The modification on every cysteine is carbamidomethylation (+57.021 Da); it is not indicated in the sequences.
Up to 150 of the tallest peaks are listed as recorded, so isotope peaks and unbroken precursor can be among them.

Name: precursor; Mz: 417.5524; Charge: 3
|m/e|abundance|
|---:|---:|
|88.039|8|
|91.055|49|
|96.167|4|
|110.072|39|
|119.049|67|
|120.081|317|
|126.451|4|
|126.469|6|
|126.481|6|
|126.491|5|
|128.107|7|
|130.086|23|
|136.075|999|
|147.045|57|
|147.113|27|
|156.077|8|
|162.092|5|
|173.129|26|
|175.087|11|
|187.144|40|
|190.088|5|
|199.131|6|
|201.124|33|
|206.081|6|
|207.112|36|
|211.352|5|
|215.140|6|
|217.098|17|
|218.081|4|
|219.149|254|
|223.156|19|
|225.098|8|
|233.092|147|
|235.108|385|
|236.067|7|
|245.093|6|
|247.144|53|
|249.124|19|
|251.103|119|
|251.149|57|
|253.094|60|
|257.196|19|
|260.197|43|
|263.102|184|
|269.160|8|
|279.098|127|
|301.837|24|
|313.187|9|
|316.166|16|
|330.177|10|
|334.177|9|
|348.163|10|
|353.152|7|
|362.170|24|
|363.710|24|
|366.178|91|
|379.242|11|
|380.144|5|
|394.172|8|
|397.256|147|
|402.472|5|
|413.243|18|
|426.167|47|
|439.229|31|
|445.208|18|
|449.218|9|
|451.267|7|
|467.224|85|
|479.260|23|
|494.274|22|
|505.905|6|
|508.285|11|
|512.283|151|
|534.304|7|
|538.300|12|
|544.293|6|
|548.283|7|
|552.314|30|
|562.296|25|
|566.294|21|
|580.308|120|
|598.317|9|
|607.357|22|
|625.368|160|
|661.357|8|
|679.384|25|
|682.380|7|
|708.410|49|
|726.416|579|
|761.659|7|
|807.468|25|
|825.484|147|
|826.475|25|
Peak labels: 136.08: immonium Y | 726.42: y6 | 235.11: int DF-CO | 120.08: immonium F | 219.15: int FV-CO | 263.10: int DF | 625.37: y5 | 512.28: y4 | 397.26: y3 | 825.48: y7 | 279.10: b2 | 251.10: a2 | 366.18: int LDH | 467.22: int TLDH | 253.09: int DH | 251.15: int HL | 247.14: int FV | 708.41: y6-H2O | 426.17: b3 | 260.20: y2 | 187.14: int TL-CO | 110.07: immonium H | 201.12: int VT | 147.11: y1 | 173.13: int VT-CO | 807.47: y7-H2O | 363.71: y6++ | 362.17: int DFV | 479.26: int LDHL | 130.09: y1-NH3 | 494.27: y4-H2O | 607.36: y5-H2O | 223.16: int HL-CO | 413.24: y7++ | 313.19: y5++ | 225.10: int DH-CO | 88.04: immonium D | 199.13: y3++ | 215.14: int TL | 544.29: y9++
Best hit: YDFVTLDHLK
Certainty: 0.99
Elemental formula: C59H87N13O17
Intensity explained: 82%
Backbone bonds with an ion: 9 of 9
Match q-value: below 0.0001
Protein: beta-galactosidase (SMACR_06980, A0A8S8ZLJ7)
Location: 620-629
Organism: Sordaria macrospora
Measured neutral mass: 1249.635 Da
Order not shown by the fragments: none

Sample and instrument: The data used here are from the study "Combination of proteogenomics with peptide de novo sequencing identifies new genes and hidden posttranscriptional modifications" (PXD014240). The origin of the sample is Sordaria macrospora. Experimental condition: strain: R19027 (wild type); genotype: wild type; genome: PRJNA391581; material: mycelium; time: 7 days; medium: BMM liquid medium; method: trypsin digestion, pH 8. The digesting enzyme was trypsin.